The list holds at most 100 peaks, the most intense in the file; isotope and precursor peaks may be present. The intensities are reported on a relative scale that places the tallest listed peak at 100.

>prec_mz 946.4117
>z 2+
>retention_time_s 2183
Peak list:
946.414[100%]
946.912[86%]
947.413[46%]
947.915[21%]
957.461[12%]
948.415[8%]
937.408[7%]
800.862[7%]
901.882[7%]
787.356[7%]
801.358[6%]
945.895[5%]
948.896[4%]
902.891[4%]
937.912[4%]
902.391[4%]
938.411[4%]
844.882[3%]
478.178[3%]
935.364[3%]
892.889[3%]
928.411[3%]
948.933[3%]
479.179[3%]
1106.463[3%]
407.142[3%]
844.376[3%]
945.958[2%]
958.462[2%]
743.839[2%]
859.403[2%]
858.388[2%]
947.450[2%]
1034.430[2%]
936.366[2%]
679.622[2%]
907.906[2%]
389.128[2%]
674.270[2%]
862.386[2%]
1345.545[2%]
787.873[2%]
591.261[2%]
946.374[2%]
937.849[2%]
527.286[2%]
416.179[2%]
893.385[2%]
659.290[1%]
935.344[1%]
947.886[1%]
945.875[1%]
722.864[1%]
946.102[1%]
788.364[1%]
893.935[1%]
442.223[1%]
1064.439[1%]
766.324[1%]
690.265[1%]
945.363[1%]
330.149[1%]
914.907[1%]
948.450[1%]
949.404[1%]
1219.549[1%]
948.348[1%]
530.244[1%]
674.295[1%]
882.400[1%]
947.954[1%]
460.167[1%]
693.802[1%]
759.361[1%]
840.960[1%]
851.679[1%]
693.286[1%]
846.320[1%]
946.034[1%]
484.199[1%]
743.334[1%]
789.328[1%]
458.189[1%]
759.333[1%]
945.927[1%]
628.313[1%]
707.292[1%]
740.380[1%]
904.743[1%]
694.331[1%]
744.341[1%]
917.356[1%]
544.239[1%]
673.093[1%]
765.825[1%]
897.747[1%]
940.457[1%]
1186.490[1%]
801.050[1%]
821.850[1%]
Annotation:
  389.13 y4-H2O
  407.14 y4
  458.19 NDDL internal
  460.17 y5-H2O
  478.18 y5
  591.26 y6
  674.27 b6
  743.33 b14 2+
  759.36 a7
  787.36 b7
  788.36 b7 isotope
  800.86 b15 2+
  801.36 b15 2+ isotope
  844.38 b16 2+
  844.88 b16 2+ isotope
  858.39 b8
  892.89 b17-H2O 2+
  893.39 b17-H2O 2+ isotope
  901.88 b17 2+
  902.39 b17 2+ isotope
  902.89 b17 2+ 2nd isotope
  917.36 y9-H2O
  935.36 y9
  936.37 y9 isotope
  937.41 p-H2O 2+
  937.91 p-H2O 2+ isotope
  938.41 p-H2O 2+ 2nd isotope
  940.46 b9-NH3
  946.41 p 2+
  946.91 p 2+ isotope
  947.41 p 2+ 2nd isotope
  947.92 p 2+ 3rd isotope
  957.46 b9
  958.46 b9 isotope
  1034.43 y10
Assignment: GDRSEELAVNDDLADSDA, probability 99%
PTMs: none | Explained intensity: 77% | Cleavages seen: 10 of 17 | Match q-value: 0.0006 | Termini: one end was not made by the enzyme | Order taken from the database: G1-E6, N10-D12

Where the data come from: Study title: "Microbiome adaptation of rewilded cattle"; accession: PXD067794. The sample material stems from Bos taurus. Proteins were cut into peptides with trypsin. Instrument for these spectra: timsTOF Pro.